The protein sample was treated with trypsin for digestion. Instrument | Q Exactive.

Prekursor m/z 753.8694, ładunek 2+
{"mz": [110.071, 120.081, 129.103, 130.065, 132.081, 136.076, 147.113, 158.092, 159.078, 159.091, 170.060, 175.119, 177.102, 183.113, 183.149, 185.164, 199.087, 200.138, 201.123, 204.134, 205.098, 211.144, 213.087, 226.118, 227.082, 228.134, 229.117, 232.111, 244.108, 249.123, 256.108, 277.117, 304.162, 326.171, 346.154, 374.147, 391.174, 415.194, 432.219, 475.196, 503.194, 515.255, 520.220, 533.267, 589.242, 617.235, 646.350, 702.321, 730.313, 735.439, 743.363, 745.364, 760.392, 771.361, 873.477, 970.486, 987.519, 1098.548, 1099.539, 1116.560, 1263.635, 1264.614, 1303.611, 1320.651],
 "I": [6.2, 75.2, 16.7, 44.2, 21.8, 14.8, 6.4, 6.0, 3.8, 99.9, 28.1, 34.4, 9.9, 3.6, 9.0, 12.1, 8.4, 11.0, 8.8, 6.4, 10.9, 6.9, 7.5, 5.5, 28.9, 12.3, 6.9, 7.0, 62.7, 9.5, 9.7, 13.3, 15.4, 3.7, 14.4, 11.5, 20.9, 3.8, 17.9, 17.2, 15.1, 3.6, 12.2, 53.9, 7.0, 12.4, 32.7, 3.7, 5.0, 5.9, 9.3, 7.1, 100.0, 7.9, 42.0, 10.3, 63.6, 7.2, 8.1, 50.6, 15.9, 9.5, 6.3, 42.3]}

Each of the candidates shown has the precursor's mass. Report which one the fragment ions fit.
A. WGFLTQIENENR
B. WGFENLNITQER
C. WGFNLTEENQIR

B; WGFENLNITQER.

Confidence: 99%
Explained peaks:
mz,ion
120.08,F immonium
158.09,y1-NH3
159.09,W immonium
175.12,y1
177.10,int GF-CO
200.14,int NL-CO
205.10,int GF
228.13,int NL
244.11,b2
249.12,int FE-CO
277.12,int FE
304.16,y2
391.17,b3
415.19,y3-NH3
432.22,y3
515.26,y4-H2O
520.22,b4
533.27,y4
617.24,b5-NH3
646.35,y5
730.31,b6-NH3
743.36,y6-NH3
760.39,y6
873.48,y7
970.49,y8-NH3
987.52,y8
1098.55,y9-H2O
1099.54,y9-NH3
1116.56,y9
1263.64,y10
1320.65,y11